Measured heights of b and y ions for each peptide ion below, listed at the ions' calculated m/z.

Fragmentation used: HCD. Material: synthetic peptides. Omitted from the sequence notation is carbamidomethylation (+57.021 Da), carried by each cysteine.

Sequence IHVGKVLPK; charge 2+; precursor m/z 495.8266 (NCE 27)
147.11,"11" y1
244.17,"35" y2
251.15,"75" b2
350.22,"26" b3
357.25,"6" y3
407.24,"1" b4
422.77,"4" b8(2+)
439.28,"100" y8(2+)
456.32,"2" y4
535.34,"3" b5
584.41,"2" y5
634.40,"7" b6
641.43,"39" y6
740.50,"95" y7
747.49,"26" b7
877.56,"3" y8

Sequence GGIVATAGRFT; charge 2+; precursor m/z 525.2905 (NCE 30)
120.07,"5" y1
228.13,"60" b3
267.13,"2" y2
326.67,"3" y6(2+)
327.20,"18" b4
398.24,"9" b5
423.24,"3" y3
480.26,"29" y4
499.29,"2" b6
551.29,"32" y5
652.34,"71" y6
723.38,"100" y7
783.45,"4" b9
822.45,"33" y8
930.52,"2" b10

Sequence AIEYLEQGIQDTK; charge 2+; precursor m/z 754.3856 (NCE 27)
147.11,"8" y1
185.13,"54" b2
248.16,"19" y2
314.17,"60" b3
363.19,"24" y3
477.23,"44" b4
491.25,"27" y4
516.27,"7" y9(2+)
590.32,"14" b5
597.80,"10" y10(2+)
604.33,"10" y5
661.35,"64" y6
662.33,"12" y11(2+)
719.36,"11" b6
789.41,"39" y7
847.42,"4" b7
904.44,"9" b8
918.45,"100" y8
1017.53,"6" b9
1031.54,"63" y9
1194.60,"58" y10
1323.64,"44" y11

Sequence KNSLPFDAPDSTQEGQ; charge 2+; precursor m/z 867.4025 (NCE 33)
147.08,"100" y1
204.10,"58" y2
243.15,"30" b2
330.18,"10" b3
333.14,"10" y3
443.26,"35" b4
461.20,"7" y4
540.31,"2" b5
562.25,"3" y5
687.38,"9" b6
802.41,"15" b7
861.36,"15" y8
873.45,"20" b8

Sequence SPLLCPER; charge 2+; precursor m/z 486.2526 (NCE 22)
175.12,"5" y1
185.09,"23" b2
281.13,"2" y4(2+)
298.18,"48" b3
337.67,"1" y5(2+)
394.21,"17" y6(2+)
401.21,"34" y3
411.26,"31" b4
442.74,"59" y7(2+)
561.24,"100" y4
571.29,"14" b5
674.33,"74" y5
787.41,"47" y6
797.39,"3" b7
884.47,"2" y7

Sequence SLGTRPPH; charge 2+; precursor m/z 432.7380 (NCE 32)
156.08,"5" y1
201.12,"8" b2
253.13,"2" y2
258.14,"3" b3
306.68,"4" b6(2+)
332.68,"5" y6(2+)
350.18,"12" y3
389.22,"8" y7(2+)
506.28,"4" y4
515.29,"4" b5
607.33,"7" y5
664.35,"100" y6
777.44,"3" y7

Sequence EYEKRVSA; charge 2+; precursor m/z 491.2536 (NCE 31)
177.09,"59" y2
276.16,"4" y3
293.11,"3" b2
353.68,"5" b5(2+)
403.21,"60" b6(2+)
446.73,"26" b7(2+)
550.25,"9" b4
706.35,"100" b5
805.42,"31" b6

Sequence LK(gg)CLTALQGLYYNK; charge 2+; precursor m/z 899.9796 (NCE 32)
147.11,"18" y1
261.16,"55" y2
356.23,"33" b2
424.22,"61" y3
516.26,"73" b3
550.30,"8" b9(2+)
587.28,"85" y4
629.34,"14" b4
700.37,"12" y5
730.39,"13" b5
757.39,"76" y6
801.43,"20" b6
843.44,"15" y13(2+)
885.45,"40" y7
914.51,"17" b7
998.53,"51" y8
1069.57,"49" y9
1099.59,"13" b9
1170.62,"82" y10
1212.68,"6" b10
1283.70,"53" y11
1375.74,"7" b11
1443.73,"100" y12

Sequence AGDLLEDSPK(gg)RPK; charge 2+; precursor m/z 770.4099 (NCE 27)
244.09,"42" b3
244.17,"20" y2
357.18,"38" b4
400.27,"13" y3
413.75,"6" y6(2+)
470.26,"27" b5
471.26,"5" y7(2+)
535.78,"12" y8(2+)
592.33,"30" y9(2+)
599.30,"16" b6
648.87,"48" y10(2+)
706.38,"15" y11(2+)
714.33,"25" b7
734.89,"8" y12(2+)
739.46,"51" y5
801.36,"9" b8
826.49,"87" y6
941.52,"69" y7
1070.56,"100" y8
1140.55,"7" b10
1183.64,"40" y9
1296.65,"23" b11

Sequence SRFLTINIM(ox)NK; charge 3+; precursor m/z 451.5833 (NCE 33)
147.11,"20" y1
244.14,"13" b2
261.16,"24" y2
303.17,"11" b5(2+)
391.21,"27" b3
408.19,"42" y3
504.29,"41" b4
521.28,"24" y4
605.34,"100" b5
635.32,"60" y5
718.42,"14" b6
748.40,"7" y6
832.47,"13" b7

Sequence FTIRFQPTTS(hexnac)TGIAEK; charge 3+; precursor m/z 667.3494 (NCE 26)
147.11,"17" y1
249.12,"14" b2
276.16,"13" y2
347.19,"23" y3
397.22,"22" b6(2+)
460.28,"3" y4
496.27,"21" b8(2+)
517.30,"19" y5
518.31,"11" b4
546.80,"3" b9(2+)
618.35,"25" y6
665.38,"6" b5
793.44,"76" b6
876.46,"13" y14(2+)
890.49,"100" b7
908.46,"6" y7
991.54,"6" b8
1009.50,"11" y8
1092.58,"6" b9
1207.61,"6" y10

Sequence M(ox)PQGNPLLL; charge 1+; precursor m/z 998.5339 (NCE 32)
245.10,"15" b2
245.19,"11" y2
373.15,"30" b3
430.18,"14" b4
455.32,"53" y4
544.22,"100" b5
641.27,"8" b6
754.36,"24" b7
851.50,"8" y8
867.44,"15" b8

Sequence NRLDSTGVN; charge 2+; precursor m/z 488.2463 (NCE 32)
133.06,"96" y1
232.13,"4" y2
271.15,"4" b2
384.24,"2" b3
499.26,"15" b4
586.29,"6" b5
687.34,"8" b6
744.36,"100" b7
843.43,"48" b8

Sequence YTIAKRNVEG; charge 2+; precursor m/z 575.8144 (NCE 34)
205.08,"2" y2
265.12,"32" b2
351.70,"2" y6(2+)
387.22,"15" y7(2+)
424.24,"3" b7(2+)
443.76,"37" y8(2+)
473.78,"5" b8(2+)
494.28,"37" y9(2+)
538.30,"8" b9(2+)
574.29,"18" y5
702.39,"32" y6
733.44,"2" b6
773.43,"100" y7
847.48,"5" b7
886.51,"62" y8
946.55,"3" b8
987.56,"10" y9